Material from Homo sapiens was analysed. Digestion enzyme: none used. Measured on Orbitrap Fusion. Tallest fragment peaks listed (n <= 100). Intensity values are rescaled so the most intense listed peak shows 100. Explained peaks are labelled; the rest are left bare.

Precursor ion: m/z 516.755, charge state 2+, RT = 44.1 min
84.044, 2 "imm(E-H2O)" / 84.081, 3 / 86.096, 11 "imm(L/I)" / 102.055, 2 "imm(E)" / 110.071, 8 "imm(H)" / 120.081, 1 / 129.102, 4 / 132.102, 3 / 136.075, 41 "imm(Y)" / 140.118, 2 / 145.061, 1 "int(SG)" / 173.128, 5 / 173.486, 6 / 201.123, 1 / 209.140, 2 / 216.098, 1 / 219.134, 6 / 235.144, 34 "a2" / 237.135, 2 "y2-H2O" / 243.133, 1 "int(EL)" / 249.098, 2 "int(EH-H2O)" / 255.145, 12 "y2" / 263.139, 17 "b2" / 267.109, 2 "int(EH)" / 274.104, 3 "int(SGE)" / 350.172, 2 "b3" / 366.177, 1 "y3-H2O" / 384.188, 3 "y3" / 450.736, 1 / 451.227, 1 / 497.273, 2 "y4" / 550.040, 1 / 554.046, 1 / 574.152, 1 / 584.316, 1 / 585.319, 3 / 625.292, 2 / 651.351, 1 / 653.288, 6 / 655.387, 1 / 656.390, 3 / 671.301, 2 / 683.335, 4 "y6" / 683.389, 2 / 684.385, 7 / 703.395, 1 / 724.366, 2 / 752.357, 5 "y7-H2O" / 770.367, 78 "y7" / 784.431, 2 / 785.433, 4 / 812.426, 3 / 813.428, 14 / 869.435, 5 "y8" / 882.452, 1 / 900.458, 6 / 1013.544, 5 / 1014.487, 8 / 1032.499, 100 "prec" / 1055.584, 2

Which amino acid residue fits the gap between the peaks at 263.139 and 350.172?
The difference is 87.033, which corresponds to serine (S), residue mass 87.032.

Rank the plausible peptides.
  YVSGELEHV - 99%

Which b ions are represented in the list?
b2 and b3.

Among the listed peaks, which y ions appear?
y2, y3, y4, y6, y7 and y8.

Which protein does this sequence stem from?
ATP-dependent 6-phosphofructokinase, liver type (PFKL, P17858), residues 761 to 769.

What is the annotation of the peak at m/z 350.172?
The ion b3 accounts for m/z 350.172: the first 3 residues (YVS), charge 1+.